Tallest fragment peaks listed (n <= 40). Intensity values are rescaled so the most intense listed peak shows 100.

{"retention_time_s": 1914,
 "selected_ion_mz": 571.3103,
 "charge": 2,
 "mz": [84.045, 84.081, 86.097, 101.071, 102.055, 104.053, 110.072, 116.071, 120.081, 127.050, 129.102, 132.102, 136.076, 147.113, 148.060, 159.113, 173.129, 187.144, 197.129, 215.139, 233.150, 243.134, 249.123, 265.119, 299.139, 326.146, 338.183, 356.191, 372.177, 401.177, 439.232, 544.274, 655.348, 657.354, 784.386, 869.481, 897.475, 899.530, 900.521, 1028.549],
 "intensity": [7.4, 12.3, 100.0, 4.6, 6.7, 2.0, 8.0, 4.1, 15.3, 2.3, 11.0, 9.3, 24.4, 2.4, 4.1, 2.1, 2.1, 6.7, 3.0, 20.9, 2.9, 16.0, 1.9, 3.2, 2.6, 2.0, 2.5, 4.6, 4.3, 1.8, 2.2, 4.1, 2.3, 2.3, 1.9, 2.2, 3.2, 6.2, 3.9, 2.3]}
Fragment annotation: 132.102 is y1, 356.191 is y3, 544.274 is y5, 657.354 is y6, 243.134 is b2, 372.177 is b3, 338.183 is y3-H2O, 439.232 is y4-H2O, 215.139 is a2, 326.146 is internal STH, 84.045 is immonium E-H2O, 86.097 is immonium L/I, 102.055 is immonium E, 110.072 is immonium H
Proposed peptides:
1) IEEIISTHSL (confident)
Modifications: none | Precursor error: +3.0 ppm | Bond coverage: 6 of 9 | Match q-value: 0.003 | Organism: Homo sapiens | Measured neutral mass: 1140.606 Da | Residues the ladder does not order: I1-E2, S6-T7, H8-S9

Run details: Source organism: Homo sapiens. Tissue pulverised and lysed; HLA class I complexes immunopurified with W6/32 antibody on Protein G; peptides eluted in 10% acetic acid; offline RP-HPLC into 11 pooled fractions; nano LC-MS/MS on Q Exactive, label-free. Sample details: material: kidney tumour tissue; clinical group: renal cell carcinoma; extract: HLA class I immunopeptides (W6/32 immunoprecipitation); fraction: 4. The workflow contained no protease digestion step. The instrument in this experiment was Q Exactive HF.